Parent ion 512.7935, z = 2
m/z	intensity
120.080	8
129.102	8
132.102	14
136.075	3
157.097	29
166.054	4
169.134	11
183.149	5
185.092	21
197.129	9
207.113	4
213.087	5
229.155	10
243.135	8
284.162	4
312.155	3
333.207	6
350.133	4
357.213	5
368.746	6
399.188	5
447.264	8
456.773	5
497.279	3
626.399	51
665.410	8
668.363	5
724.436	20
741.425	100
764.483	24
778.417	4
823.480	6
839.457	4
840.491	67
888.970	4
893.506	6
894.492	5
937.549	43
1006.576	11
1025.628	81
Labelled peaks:
132.10 → y1+
157.10 → a2+
169.13 → int(PV-CO)
185.09 → b2+
197.13 → int(PV)
243.14 → y2-NH3+
284.16 → b3+
312.16 → int(PVD)
357.21 → y3+
399.19 → b4+
626.40 → y5+
741.43 → y6+
840.49 → y7+
937.55 → y8+
Proposed sequence: SPVDIRPQL
Posterior probability: 99%
PTMs: none
Calculated mass: 1023.5713 Da
Precursor mass error: +1.1 ppm
Backbone bonds with an ion: 6 of 8
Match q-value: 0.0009
Protein match: Carbonic anhydrase 9 (CA9, Q16790)
Location: 162-170

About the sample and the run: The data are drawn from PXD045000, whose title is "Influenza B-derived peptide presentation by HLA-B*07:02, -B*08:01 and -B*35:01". Material from Homo sapiens was analysed. Experimental condition: strain: C1R.B*07:02; material: B-lymphoblastoid cells; genotype: transfected with HLA-B*07:02; treatment: uninfected; extract: HLA class I peptides immunopurified with W6/32 antibody; fraction: pool 6. No protease step here; the peptides were measured undigested. Which instrument? Q Exactive.